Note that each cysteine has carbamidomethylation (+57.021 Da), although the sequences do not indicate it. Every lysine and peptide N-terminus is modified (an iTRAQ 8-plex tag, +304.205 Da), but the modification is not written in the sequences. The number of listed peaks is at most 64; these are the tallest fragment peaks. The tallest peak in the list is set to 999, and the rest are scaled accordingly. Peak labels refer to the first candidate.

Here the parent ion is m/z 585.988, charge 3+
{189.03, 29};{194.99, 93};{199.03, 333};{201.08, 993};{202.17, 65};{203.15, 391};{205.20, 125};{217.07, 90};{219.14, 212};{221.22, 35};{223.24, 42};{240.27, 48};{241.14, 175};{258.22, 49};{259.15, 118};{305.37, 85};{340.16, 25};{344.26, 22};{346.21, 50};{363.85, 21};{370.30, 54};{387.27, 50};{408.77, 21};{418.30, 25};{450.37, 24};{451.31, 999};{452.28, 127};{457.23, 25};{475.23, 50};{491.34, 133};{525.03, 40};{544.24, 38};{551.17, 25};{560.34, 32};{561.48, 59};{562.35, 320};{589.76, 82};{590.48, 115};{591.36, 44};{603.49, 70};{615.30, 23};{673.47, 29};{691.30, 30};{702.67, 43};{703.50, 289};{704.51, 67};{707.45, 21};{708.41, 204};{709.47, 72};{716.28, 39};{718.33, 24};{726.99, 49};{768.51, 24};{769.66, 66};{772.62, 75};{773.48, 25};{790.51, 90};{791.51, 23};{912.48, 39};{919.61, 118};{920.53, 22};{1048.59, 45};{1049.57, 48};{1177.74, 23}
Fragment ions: 451.31 (y1), 708.41 (y3), 491.34 (b2), 590.48 (b3), 703.50 (b4), 790.51 (b5), 919.61 (b6), 1048.59 (b7), 525.03 (b7++), 1177.74 (b8), 589.76 (b8++), 561.48 (y2-H2O), 562.35 (a3), 452.28 (y1 13C), 591.36 (b3 13C), 704.51 (b4 13C), 709.47 (y3 13C), 791.51 (b5 13C), 920.53 (b6 13C)
ID: GEVLSEEEQK 0.99
Modifications: only the fixed ones; Explained intensity: 42%; Cleavages seen: 8 of 9; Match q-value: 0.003; Protein: Choline/ethanolamine kinase (Chkb, O54783); Location: 323-332

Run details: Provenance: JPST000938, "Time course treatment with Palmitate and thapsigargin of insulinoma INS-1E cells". The biological material was derived from Rattus rattus. Experimental condition: material: INS-1E insulinoma cells; strain: INS-1E. Proteins were proteolysed with trypsin. Run on LTQ Orbitrap Velos, fragmented with CID. Fragments were measured at unit resolution, so match them within 0.5 m/z.